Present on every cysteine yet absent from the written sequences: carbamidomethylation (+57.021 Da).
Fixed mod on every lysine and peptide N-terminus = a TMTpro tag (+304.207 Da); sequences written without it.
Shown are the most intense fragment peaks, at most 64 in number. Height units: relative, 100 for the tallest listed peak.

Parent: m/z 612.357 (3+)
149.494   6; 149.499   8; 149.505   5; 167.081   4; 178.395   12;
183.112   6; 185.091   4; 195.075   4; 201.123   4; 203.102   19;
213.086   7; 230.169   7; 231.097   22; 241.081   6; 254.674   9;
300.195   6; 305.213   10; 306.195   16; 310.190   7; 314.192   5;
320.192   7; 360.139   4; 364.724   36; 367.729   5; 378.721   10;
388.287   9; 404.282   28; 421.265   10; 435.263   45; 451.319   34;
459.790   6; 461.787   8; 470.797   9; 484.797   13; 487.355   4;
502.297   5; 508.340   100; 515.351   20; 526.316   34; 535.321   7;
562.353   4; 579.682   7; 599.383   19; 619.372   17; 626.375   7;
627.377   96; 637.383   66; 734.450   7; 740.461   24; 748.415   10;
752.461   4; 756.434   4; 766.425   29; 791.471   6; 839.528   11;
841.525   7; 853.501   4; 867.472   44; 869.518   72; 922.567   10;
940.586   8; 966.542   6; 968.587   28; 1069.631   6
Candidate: VWS[Dehydrated]PLVTEEGK (85%)
Modified residues: dehydration on S3
Theoretical neutral mass: 1834.0486 Da
Explained intensity: 52%
Cleavages seen: 8 of 10
Source protein: PDZ and LIM domain protein 1 (PDLIM1, O00151)
Location: 88-98
Precursor neutral mass: 1834.049 Da
Residues whose order the peaks leave open: W2-P4
Fragment annotation: 167.081 [int. S[Dehydrated]P], 183.112 [int. VT-18], 201.123 [int. VT], 203.102 [int. TE-28], 213.086 [int. TE-18], 231.097 [int. TE], 254.674 [y2(2+)], 305.213 [whole tag], 310.190 [y3-18(2+)], 360.139 [int. TEE], 404.282 [b1], 451.319 [y1], 508.340 [y2], 619.372 [y3-18], 637.383 [y3], 748.415 [y4-18], 756.434 [b4], 766.425 [y4], 841.525 [a5], 867.472 [y5], 869.518 [b5], 940.586 [a6], 966.542 [y6], 968.587 [b6], 1069.631 [b7]

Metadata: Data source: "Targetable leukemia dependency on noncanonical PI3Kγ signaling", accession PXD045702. Species: Homo sapiens. Urea lysis, reduction/alkylation, LysC/trypsin digestion, TMTpro-18plex labelling, Fe-NTA phosphopeptide enrichment (mini-phos), StageTip desalting; nanoLC on Accucore C18 column, Orbitrap Fusion Lumos with FAIMSpro, high-resolution MS2. Cleavage enzyme: trypsin. Instrument: Orbitrap Fusion Lumos (fragmentation by HCD).